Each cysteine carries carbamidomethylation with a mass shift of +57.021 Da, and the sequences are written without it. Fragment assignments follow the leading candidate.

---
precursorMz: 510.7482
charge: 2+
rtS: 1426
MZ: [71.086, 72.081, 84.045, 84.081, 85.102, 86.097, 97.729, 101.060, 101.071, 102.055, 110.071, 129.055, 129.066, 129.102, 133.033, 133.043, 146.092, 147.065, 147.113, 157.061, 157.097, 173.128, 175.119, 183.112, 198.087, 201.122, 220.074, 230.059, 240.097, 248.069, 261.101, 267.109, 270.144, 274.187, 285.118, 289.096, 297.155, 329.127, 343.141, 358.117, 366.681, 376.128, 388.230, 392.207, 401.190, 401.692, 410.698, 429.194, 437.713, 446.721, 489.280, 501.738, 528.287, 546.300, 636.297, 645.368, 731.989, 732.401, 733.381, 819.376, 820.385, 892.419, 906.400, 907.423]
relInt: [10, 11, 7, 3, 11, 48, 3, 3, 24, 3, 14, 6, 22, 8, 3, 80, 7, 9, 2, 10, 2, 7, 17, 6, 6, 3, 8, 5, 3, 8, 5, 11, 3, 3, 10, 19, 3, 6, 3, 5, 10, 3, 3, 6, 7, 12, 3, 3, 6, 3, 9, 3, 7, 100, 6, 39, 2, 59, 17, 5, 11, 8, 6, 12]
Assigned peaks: 175.119 y1 +R, 274.187 y2 +V, 388.230 y3 +N, 489.280 y4 +T, 546.300 y5 +G, 645.368 y6 +V, 732.401 y7 +S, 446.721 y8++ +C, 129.066 b2 +GA, 289.096 b3 +C, 376.128 b4 +S, 528.287 y5-H2O, 437.713 y8-H2O++, 358.117 b4-H2O, 101.071 a2, 261.101 a3, 501.738 precursor-H2O++, 129.102 internal VG-CO, 157.097 internal VG, 220.074 internal CS-CO, 230.059 internal CS-H2O, 248.069 internal CS, 72.081 immonium V, 133.043 immonium C(cam)
Rank 1: GACSVGTNVR [very strong, 99%]
Mods: only the fixed ones
Precursor mass error: +0.0 ppm
Intensity explained: 59%
Observed mass: 1019.482 Da

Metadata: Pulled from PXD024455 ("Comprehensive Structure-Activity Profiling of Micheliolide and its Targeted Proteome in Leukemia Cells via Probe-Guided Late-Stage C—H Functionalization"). Sample species: Homo sapiens. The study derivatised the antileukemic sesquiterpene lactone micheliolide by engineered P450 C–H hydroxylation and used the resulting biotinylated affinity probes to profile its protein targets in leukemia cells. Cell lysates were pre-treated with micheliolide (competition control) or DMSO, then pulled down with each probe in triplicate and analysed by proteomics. M9-ENL1 lysate, pre-incubated with micheliolide or DMSO, labelled with biotinylated micheliolide probes, neutravidin pull-down, short SDS-PAGE in-gel trypsin digest, C18 desalting; nanoLC C18 60 min gradient, Q Exactive Plus DDA top10. The sample: strain: M9-ENL1; material: cell lysate; extract: neutravidin pull-down with biotinylated micheliolide probe. The protease used was trypsin. Instrument: Q Exactive Plus; fragmentation: HCD.